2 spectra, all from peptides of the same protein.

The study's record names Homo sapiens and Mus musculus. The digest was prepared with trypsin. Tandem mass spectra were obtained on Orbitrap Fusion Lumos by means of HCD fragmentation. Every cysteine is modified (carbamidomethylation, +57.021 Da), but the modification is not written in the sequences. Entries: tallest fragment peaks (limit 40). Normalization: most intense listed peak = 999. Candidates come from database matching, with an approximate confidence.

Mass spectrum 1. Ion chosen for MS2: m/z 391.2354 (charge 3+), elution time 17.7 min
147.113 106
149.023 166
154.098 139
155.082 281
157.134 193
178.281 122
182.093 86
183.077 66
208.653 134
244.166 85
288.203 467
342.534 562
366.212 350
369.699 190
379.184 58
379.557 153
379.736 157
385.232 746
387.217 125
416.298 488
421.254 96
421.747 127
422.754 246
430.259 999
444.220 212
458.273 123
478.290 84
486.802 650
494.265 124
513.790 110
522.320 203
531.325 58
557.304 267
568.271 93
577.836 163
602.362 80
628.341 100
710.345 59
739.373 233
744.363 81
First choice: QAITRADLRK
ID confidence: 99%
Annotated peaks: [(147.113, "y1"), (416.298, "y3"), (208.653, "y3^2"), (531.325, "y4"), (602.362, "y5"), (379.736, "y6^2"), (430.259, "y7^2"), (486.802, "y8^2"), (522.320, "y9^2"), (421.254, "y7-H2O^2"), (421.747, "y7-NH3^2"), (478.290, "y8-NH3^2"), (182.093, "b2-H2O"), (183.077, "b2-NH3"), (739.373, "b7-NH3"), (369.699, "b7-H2O^2"), (385.232, "precursor-H2O^3"), (444.220, "TRAD internal")]

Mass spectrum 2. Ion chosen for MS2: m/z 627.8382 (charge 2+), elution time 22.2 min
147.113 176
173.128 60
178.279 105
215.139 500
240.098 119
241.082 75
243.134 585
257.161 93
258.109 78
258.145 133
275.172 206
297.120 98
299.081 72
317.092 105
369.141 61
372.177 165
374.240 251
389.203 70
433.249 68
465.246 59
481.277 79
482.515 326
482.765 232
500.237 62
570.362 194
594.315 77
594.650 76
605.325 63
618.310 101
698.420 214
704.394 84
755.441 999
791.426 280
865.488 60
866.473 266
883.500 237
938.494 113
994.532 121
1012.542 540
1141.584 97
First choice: LEEQGAGPVVQK
ID confidence: 99%
Annotated peaks: [(147.113, "y1"), (275.172, "y2"), (374.240, "y3"), (570.362, "y5"), (698.420, "y7"), (755.441, "y8"), (883.500, "y9"), (1012.542, "y10"), (1141.584, "y11"), (243.134, "b2"), (372.177, "b3"), (500.237, "b4"), (257.161, "y2-H2O"), (258.145, "y2-NH3"), (866.473, "y9-NH3"), (994.532, "y10-H2O"), (215.139, "a2"), (240.098, "EQ-H2O internal"), (258.109, "EQ internal")]

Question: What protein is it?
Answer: Potassium channel tetramerisation domain containing 1 (Kctd1, E9Q6T9, Mus musculus).

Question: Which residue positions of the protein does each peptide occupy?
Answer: LEEQGAGPVVQK (265-276), QAITRADLRK (277-286).

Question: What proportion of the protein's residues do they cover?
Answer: 22 of 861 residues, which is 3%.